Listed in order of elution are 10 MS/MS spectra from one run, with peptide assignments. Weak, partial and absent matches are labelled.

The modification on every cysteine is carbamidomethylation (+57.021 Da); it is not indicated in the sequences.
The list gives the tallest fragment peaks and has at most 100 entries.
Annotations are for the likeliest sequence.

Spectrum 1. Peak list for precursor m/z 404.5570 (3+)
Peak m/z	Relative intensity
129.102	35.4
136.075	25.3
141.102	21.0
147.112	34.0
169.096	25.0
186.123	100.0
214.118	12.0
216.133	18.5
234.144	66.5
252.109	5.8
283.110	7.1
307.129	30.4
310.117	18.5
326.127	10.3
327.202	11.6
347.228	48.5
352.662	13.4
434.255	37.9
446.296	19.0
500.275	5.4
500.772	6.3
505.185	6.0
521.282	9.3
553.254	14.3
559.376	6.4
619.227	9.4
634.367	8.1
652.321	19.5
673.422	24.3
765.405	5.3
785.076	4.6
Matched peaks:
m/z 147.11: y1
m/z 234.14: y2
m/z 347.23: y3
m/z 446.30: y4
m/z 559.38: y5
m/z 673.42: y6
m/z 434.26: y8++
m/z 214.12: b2
m/z 129.10: y1-H2O
m/z 216.13: y2-H2O
m/z 186.12: a2
m/z 252.11: int HN
m/z 326.13: int MGH
m/z 327.20: int NLV
Sequence: NVMGHNLVISK, 0.99
Theoretical neutral mass: 1210.6492 Da | Explained intensity: 65% | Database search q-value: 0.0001

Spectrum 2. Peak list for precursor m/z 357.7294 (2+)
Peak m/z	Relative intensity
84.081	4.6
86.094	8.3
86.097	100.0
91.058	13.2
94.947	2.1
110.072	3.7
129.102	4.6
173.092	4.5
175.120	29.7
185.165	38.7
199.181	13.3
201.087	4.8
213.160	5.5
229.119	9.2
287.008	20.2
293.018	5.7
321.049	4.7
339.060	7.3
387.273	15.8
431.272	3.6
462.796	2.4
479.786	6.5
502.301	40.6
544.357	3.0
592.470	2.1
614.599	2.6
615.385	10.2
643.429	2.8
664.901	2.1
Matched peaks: no ion series assigned
Sequence: no reliable match

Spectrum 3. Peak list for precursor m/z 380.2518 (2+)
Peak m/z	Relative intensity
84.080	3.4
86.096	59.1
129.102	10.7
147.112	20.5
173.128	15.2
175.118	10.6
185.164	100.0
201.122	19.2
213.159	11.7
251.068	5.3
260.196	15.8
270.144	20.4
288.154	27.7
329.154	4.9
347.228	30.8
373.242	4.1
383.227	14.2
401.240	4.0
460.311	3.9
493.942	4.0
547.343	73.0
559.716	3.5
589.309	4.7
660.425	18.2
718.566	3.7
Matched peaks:
m/z 147.11: y1
m/z 260.20: y2
m/z 347.23: y3
m/z 460.31: y4
m/z 547.34: y5
m/z 660.43: y6
m/z 213.16: b2
m/z 129.10: y1-H2O
m/z 185.16: a2
m/z 173.13: int IS-CO
m/z 201.12: int IS
m/z 270.14: int SLS-H2O
m/z 288.15: int SLS
m/z 401.24: int ISLS
m/z 84.08: imm(K-NH3)
m/z 86.10: imm(L/I)
Sequence: VISLSIK, 0.98
Theoretical neutral mass: 758.4902 Da | Explained intensity: 89% | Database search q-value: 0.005

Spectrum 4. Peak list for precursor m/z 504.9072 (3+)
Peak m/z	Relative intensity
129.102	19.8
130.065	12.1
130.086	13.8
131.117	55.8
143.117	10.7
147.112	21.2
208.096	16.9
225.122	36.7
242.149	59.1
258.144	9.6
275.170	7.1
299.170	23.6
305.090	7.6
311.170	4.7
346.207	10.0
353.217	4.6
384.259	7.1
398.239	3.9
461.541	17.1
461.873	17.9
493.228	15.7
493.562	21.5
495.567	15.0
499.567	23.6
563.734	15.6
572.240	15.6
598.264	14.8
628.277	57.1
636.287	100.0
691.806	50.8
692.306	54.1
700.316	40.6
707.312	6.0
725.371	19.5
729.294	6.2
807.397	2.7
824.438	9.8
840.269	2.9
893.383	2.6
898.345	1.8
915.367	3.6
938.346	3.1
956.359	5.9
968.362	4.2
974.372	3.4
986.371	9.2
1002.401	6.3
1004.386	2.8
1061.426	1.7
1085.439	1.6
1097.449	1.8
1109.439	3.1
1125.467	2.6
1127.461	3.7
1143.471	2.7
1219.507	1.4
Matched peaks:
m/z 147.11: y1
m/z 807.40: y6
m/z 636.29: y10++
m/z 700.32: y11++
m/z 242.15: b2
m/z 129.10: y1-H2O
m/z 130.09: y1-NH3
m/z 258.14: y2-H2O
m/z 691.81: y11-NH3++
m/z 225.12: b2-NH3
m/z 692.31: y11-NH3++ isotope
Sequence: LQDGYENNFREK, 0.70

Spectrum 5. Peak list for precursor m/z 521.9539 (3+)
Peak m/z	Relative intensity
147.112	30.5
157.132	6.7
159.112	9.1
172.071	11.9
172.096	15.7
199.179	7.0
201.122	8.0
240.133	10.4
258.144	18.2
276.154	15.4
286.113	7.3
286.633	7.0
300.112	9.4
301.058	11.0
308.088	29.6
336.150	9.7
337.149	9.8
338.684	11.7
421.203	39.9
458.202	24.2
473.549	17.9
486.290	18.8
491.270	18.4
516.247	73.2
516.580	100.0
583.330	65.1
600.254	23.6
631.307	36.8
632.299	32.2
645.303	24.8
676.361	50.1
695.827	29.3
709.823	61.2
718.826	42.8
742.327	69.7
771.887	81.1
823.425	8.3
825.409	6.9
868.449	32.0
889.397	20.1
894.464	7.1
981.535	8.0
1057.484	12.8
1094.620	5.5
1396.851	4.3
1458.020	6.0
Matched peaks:
m/z 868.45: y7
m/z 981.54: y8
m/z 491.27: y8++
m/z 1094.62: y9
m/z 172.07: b2
m/z 286.11: b3
Sequence: GNNIALIFEKTSTR, 0.90
Theoretical neutral mass: 1562.8417 Da | Explained intensity: 7% | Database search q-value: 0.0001

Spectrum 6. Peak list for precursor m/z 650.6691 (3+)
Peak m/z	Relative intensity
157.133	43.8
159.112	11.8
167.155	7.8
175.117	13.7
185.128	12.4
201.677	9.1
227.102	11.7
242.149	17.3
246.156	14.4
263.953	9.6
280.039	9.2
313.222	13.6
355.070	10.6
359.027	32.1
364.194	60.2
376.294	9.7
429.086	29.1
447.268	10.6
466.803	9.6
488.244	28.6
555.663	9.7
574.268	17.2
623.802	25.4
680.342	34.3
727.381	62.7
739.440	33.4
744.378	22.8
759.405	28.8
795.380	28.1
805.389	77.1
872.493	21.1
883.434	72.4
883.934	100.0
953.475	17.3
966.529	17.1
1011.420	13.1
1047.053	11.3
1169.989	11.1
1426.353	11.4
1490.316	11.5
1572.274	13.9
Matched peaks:
m/z 175.12: y1
m/z 246.16: y2
m/z 759.41: y6
m/z 488.24: y8++
m/z 574.27: y10++
m/z 623.80: y11++
m/z 680.34: y12++
Sequence: AVGVTYLVGDSEERVEAR, 0.90
Theoretical neutral mass: 1948.9854 Da | Explained intensity: 16% | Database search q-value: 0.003

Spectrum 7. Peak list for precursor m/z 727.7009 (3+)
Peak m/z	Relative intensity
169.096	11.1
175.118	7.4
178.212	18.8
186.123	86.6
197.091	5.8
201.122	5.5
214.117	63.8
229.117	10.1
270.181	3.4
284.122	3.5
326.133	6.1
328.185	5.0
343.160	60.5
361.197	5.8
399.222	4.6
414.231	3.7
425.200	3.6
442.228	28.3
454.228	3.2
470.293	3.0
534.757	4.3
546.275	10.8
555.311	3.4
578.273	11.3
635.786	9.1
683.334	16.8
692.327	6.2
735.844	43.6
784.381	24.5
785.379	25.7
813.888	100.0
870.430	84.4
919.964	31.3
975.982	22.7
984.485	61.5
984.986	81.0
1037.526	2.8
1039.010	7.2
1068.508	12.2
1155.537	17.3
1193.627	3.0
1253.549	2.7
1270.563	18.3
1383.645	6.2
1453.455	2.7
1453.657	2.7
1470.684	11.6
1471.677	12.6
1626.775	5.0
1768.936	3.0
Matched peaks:
m/z 175.12: y1
m/z 361.20: y2
m/z 546.28: y4
m/z 683.33: y5
m/z 784.38: y6
m/z 1068.51: y8
m/z 534.76: y8++
m/z 1155.54: y9
m/z 578.27: y9++
m/z 1270.56: y10
m/z 635.79: y10++
m/z 1383.65: y11
m/z 692.33: y11++
m/z 1470.68: y12
m/z 735.84: y12++
m/z 785.38: y13++
m/z 1626.78: y14
m/z 813.89: y14++
m/z 870.43: y15++
m/z 919.96: y16++
m/z 984.49: y17++
m/z 214.12: b2
m/z 343.16: b3
m/z 442.23: b4
m/z 555.31: b5
m/z 1253.55: y10-NH3
m/z 1453.66: y12-NH3
m/z 197.09: b2-NH3
m/z 326.13: b3-NH3
m/z 425.20: b4-NH3
m/z 186.12: a2
m/z 414.23: a4
m/z 201.12: int SI
m/z 229.12: int VE
m/z 270.18: int VIG
m/z 328.19: int VEV
m/z 399.22: int EVIG
m/z 984.99: y17++ isotope
m/z 1471.68: y12 isotope
Sequence: NVEVIGVSIDSHFTHNAWR, 0.99
Theoretical neutral mass: 2180.0763 Da | Explained intensity: 92% | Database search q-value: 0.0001

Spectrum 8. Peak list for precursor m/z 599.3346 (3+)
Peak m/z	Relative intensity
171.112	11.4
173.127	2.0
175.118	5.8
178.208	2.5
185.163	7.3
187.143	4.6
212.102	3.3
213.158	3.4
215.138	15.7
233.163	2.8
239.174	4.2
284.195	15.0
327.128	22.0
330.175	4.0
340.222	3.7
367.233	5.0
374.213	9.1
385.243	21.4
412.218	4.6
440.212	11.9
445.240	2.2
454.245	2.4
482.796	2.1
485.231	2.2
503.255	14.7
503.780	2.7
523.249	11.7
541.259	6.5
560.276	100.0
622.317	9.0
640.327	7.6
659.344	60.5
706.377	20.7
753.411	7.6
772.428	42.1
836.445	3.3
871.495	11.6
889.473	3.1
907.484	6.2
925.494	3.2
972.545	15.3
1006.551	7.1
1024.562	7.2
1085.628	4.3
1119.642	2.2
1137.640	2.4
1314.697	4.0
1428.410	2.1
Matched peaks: no ion series assigned
Sequence: no reliable match

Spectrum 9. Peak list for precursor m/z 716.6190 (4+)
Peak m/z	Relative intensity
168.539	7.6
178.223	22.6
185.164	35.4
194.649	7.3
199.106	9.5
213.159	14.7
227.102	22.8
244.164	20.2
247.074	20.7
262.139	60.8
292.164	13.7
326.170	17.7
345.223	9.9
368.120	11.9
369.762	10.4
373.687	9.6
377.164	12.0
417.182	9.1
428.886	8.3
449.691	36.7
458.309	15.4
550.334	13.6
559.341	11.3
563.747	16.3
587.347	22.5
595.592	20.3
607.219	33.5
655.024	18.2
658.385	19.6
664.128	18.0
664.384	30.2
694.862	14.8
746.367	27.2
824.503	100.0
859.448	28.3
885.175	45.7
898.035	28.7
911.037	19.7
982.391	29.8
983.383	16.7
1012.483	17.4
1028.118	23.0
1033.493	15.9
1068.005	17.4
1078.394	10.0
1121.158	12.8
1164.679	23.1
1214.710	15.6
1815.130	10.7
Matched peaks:
m/z 345.22: y3
m/z 458.31: y4
m/z 587.35: y5
m/z 658.39: y6
m/z 694.86: y13++
m/z 859.45: y16++
m/z 1033.49: b10
m/z 1068.01: b20++
m/z 824.50: y8-H2O
Sequence: LADAHPAEDLLSLEGMDKDLAAELAVR, 0.90
Theoretical neutral mass: 2862.4433 Da | Explained intensity: 24% | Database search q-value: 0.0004

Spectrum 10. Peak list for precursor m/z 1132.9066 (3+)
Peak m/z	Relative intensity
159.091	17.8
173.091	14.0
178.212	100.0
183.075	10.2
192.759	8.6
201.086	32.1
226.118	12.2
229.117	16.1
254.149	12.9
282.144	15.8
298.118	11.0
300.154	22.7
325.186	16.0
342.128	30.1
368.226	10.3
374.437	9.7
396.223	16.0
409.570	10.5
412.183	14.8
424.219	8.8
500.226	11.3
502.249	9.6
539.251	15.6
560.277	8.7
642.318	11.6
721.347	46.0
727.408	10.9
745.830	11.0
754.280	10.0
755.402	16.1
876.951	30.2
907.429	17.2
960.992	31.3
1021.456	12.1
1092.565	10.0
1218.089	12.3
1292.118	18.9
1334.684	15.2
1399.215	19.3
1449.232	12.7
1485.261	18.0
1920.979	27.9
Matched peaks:
m/z 876.95: y16++
m/z 1920.98: y18
m/z 960.99: y18++
m/z 1334.68: y25++
m/z 1449.23: y28++
m/z 201.09: b2
m/z 300.15: b3
m/z 183.08: b2-H2O
m/z 282.14: b3-H2O
m/z 173.09: a2
Sequence: EAVEATGADASVIYVPAPFCKDSILEAAFGGIK, 0.60

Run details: Protease for the digest: trypsin. Instrument used: Orbitrap Fusion Lumos. Fragmentation used: HCD.